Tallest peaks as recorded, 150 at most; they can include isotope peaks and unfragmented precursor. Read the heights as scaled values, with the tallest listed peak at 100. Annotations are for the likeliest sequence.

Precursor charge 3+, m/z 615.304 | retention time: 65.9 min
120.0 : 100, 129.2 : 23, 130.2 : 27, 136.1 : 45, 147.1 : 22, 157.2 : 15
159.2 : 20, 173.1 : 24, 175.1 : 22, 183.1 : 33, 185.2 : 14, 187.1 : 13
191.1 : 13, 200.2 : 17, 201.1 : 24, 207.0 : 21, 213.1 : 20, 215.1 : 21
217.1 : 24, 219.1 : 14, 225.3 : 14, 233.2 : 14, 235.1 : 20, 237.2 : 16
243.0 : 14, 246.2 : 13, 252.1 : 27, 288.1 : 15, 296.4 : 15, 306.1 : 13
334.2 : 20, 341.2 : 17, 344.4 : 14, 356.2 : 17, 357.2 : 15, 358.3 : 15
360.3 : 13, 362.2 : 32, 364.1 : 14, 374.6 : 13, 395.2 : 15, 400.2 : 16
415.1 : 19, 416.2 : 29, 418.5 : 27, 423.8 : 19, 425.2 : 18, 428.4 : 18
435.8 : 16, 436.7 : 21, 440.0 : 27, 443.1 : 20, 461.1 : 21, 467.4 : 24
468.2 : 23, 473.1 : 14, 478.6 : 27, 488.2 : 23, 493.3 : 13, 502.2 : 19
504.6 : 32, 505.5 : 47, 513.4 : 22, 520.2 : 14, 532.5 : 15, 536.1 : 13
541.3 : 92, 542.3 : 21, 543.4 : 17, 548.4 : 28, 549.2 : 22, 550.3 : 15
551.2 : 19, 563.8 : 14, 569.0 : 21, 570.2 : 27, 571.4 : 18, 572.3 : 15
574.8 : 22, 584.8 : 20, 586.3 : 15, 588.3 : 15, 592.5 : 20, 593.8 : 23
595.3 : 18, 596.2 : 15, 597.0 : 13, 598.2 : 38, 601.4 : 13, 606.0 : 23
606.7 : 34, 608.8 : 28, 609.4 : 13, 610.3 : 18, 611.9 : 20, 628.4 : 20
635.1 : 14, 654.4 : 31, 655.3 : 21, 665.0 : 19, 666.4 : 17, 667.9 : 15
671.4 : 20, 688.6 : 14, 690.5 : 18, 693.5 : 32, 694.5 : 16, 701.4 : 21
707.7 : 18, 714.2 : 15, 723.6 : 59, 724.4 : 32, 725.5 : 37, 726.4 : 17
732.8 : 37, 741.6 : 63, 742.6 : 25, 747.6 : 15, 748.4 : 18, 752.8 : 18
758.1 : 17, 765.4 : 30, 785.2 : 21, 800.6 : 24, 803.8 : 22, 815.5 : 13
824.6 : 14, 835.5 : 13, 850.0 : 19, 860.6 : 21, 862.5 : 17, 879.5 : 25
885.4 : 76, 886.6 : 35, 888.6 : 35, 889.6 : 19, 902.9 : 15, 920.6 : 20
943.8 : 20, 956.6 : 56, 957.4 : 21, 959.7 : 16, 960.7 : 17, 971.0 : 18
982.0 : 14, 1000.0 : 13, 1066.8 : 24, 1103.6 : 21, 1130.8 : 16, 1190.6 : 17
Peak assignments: imm F = 120.0, a1 or y1-H2O = 129.2, y1-NH3 = 130.2, a2 = 200.2, b4 = 428.4, b5 = 541.3, b5+i = 542.3, b6 = 654.4, y6 = 725.5, y6+i = 726.4, b7 = 741.6, b7+i = 742.6, y7 = 885.4, y7+i = 886.6, b8 = 888.6, b8+i = 889.6, y8 = 956.6, y8+i = 957.4, y10 = 1190.6
Peptide: RAEAIISFAC[+57.0215]EQFSSK
Probability correct: 99%
Modifications: carbamidomethylation on C10
Calculated mass: 1842.8934 Da
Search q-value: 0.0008
Source protein: Uncharacterized protein (TGME49_223780, S8GEN9)
Location: 1755-1770
Protein's organism: Toxoplasma gondii
Residues whose order the peaks leave open: R1-A4, E11-K16

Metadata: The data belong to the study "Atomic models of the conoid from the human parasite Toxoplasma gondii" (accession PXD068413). The sample was sourced from Toxoplasma gondii. enzyme=trypsin. These spectra were measured on Orbitrap Eclipse. Fragment tolerance: 0.5 m/z.